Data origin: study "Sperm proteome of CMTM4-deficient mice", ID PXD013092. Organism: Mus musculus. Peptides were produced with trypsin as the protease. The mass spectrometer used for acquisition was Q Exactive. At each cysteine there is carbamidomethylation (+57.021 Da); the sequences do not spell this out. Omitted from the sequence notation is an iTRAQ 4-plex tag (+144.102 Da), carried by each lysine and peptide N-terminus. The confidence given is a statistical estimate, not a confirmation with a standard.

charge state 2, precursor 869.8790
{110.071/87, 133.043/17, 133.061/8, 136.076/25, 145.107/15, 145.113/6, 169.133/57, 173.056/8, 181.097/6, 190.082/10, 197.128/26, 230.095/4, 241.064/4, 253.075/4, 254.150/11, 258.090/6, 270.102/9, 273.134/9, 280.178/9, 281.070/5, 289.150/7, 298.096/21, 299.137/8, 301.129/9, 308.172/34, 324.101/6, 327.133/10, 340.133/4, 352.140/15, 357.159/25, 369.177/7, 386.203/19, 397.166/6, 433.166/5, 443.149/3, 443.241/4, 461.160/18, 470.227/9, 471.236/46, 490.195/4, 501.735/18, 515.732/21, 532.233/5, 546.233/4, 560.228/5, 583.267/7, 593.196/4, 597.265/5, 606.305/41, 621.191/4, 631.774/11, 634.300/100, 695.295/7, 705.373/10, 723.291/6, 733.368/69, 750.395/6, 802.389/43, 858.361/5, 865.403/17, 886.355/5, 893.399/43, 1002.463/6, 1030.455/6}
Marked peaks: 133.061 y1, 190.082 y2, 289.150 y3, 386.203 y4, 546.233 y5, 308.172 b1, 471.236 b2, 634.300 b3, 733.368 b4, 893.399 b5, 1030.455 b6, 515.732 b6^2, 597.265 b7^2, 173.056 y2-NH3, 369.177 y4-NH3, 280.178 a1, 443.241 a2, 606.305 a3, 705.373 a4, 865.403 a5, 1002.463 a6, 169.133 PV-CO internal, 197.128 PV internal, 230.095 CP-CO internal, 254.150 PVG internal, 258.090 CP internal, 270.102 CH-CO internal, 273.134 HY-CO internal, 298.096 CH internal, 299.137 YY-CO internal, 301.129 HY internal, 324.101 YC internal, 327.133 YY internal, 357.159 CPV internal, 397.166 VCH internal, 461.160 CHY internal, 560.228 YVCH internal, 621.191 CHYC internal, 110.071 imm H, 133.043 imm C(cam), 136.076 imm Y
Proposed peptides:
1. YYYVCHYCPVGN [0.99]
Formula: C77[13C]3H107N18[15N]O21S2; Monoisotopic mass: 1737.7401 Da; Matched intensity: 81%; Bond coverage: 11 of 11; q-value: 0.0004; Order not shown by the fragments: none